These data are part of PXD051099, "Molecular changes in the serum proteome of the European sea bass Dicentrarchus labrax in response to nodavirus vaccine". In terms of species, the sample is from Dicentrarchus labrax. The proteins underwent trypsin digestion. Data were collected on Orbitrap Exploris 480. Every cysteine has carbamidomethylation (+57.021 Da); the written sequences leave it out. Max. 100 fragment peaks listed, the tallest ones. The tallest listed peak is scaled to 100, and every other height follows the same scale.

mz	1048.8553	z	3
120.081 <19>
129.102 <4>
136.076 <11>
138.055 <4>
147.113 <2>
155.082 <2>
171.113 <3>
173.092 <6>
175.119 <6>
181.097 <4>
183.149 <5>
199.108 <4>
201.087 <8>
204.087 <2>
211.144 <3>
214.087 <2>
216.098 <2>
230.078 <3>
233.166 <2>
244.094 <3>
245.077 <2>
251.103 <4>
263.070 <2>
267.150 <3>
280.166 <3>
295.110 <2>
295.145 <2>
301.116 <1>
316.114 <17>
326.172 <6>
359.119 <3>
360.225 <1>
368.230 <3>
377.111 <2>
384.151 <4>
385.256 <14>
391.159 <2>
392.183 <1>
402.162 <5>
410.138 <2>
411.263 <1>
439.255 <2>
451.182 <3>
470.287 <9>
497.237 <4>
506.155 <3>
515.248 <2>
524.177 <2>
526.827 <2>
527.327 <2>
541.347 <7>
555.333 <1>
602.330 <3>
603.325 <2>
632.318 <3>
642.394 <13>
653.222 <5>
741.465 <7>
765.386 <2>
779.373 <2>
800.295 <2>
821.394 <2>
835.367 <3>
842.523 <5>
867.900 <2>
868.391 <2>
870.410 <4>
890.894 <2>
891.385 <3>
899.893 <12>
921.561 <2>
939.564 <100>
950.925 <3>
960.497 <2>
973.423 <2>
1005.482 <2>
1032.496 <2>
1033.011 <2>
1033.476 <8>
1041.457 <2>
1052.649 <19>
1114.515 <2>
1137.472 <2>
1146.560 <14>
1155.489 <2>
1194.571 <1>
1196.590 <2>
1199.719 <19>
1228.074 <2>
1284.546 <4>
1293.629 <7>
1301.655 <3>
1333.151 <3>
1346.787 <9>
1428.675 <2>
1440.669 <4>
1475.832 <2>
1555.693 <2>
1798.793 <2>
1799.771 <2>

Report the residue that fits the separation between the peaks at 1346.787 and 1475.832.
The gap amounts to 129.045; the matching residue is glutamate (E) at residue mass 129.043.

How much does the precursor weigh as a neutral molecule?
Computed: 3143.544 Da. Method: (m/z − 1.00728) × 3.

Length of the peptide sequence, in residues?
Its length is 27 residues.

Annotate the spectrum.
{"175.119": "y1", "385.256": "y3", "541.347": "y5", "642.394": "y6", "741.465": "y7", "939.564": "y9", "470.287": "y9^2", "1052.649": "y10", "526.827": "y10^2", "1199.719": "y11", "1346.787": "y12", "1475.832": "y13", "301.116": "b3", "402.162": "b4", "515.248": "b5", "870.410": "b8", "1033.476": "b9", "1146.560": "b10", "1293.629": "b11", "1440.669": "b12", "1555.693": "b13", "835.367": "b14^2", "1798.793": "b15", "899.893": "b15^2", "973.423": "b16^2", "368.230": "y3-NH3", "921.561": "y9-H2O", "384.151": "b4-H2O", "497.237": "b5-H2O", "890.894": "b15-H2O^2", "891.385": "b15-NH3^2", "1005.482": "a9", "171.113": "int(PT-CO)", "181.097": "int(PT-H2O)", "183.149": "int(LP-CO)", "199.108": "int(PT)", "211.144": "int(LP)", "216.098": "int(NT)", "230.078": "int(DN)", "244.094": "int(NE)", "263.070": "int(M(ox)D)", "267.150": "int(FF-CO)", "295.110": "int(FM(ox))", "295.145": "int(FF)", "359.119": "int(DNE)", "377.111": "int(M(ox)DN)", "391.159": "int(NEF)", "410.138": "int(FM(ox)D)", "411.263": "int(LPTV)", "506.155": "int(M(ox)DNE)", "120.081": "immonium F", "136.076": "immonium Y", "527.327": "y10^2 M+1"}

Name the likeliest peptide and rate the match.
1. ADNTIFAHYIFM(ox)DNEFFLPTVTGVPLR [0.99]

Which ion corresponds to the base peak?
The ion y9 accounts for m/z 939.564: the last 9 residues (PTVTGVPLR), charge 1+.

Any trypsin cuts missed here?
None present.